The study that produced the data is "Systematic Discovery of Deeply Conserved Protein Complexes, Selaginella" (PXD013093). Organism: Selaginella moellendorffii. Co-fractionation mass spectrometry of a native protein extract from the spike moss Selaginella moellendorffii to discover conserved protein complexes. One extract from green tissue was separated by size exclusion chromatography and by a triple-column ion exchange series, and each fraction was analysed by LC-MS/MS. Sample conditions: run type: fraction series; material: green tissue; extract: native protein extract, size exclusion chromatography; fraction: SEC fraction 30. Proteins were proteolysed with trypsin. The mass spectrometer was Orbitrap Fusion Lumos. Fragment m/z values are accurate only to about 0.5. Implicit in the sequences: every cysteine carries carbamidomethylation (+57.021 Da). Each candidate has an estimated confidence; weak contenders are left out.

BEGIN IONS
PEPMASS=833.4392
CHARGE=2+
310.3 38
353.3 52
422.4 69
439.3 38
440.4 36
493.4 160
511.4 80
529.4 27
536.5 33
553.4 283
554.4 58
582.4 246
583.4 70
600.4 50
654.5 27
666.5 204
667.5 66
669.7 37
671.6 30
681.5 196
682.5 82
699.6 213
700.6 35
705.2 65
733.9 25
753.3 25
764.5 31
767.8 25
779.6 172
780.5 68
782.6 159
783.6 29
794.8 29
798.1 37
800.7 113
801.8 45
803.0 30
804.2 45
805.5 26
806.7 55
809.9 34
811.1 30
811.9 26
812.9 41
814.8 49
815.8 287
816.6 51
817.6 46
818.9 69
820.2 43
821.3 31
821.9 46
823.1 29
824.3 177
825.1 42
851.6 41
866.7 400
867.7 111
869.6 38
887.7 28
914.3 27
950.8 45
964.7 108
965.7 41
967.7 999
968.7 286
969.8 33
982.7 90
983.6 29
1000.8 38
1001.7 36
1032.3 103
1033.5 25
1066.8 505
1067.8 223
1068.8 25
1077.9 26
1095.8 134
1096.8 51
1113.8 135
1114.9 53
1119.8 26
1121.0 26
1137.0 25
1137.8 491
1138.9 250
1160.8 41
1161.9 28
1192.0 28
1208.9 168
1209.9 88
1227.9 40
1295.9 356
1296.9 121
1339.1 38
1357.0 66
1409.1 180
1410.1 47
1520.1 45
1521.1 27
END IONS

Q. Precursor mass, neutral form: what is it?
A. Take the m/z, subtract 1.00728, multiply what remains by 2, and you get 1664.864 Da.

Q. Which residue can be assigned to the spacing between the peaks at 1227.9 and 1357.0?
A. It works out to 129.1, which fits glutamate (E) (residue mass 129.0).

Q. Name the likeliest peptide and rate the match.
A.
1) EQISAAVTSLLNEYK [0.99]

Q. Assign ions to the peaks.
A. 310.3 [y2], 353.3 [b3-H2O], 422.4 [y3-NH3], 511.4 [b5-H2O], 529.4 [b5], 536.5 [y4-NH3], 553.4 [y4], 554.4 [y4 isotope], 582.4 [b6-H2O], 600.4 [b6], 666.5 [y5], 667.5 [y5 isotope], 681.5 [b7-H2O], 699.6 [b7], 700.6 [b7 isotope], 779.6 [y6], 780.5 [y6 isotope], 782.6 [b8-H2O], 800.7 [b8], 801.8 [b8 isotope], 866.7 [y7], 867.7 [y7 isotope], 869.6 [b9-H2O], 887.7 [b9], 967.7 [y8], 968.7 [y8 isotope], 982.7 [b10-H2O], 1000.8 [b10], 1066.8 [y9], 1067.8 [y9 isotope], 1095.8 [b11-H2O], 1113.8 [b11], 1114.9 [b11 isotope], 1119.8 [y10-H2O], 1137.8 [y10], 1138.9 [y10 isotope], 1208.9 [y11], 1227.9 [b12], 1295.9 [y12], 1296.9 [y12 isotope], 1357.0 [b13], 1409.1 [y13], 1410.1 [y13 isotope]

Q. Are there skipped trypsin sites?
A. Zero.

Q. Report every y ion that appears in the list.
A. y2, y4, y5, y6, y7, y8, y9, y10, y11, y12 and y13.

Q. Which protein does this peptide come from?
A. Phospholipase A1 (SELMODRAFT_113737, D8SCT0), residues 216 to 230; the same sequence is also encoded elsewhere (other genes: 1).

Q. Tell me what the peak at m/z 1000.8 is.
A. The signal at m/z 1000.8 corresponds to b10, namely the first 10 residues (EQISAAVTSL), charge 1+.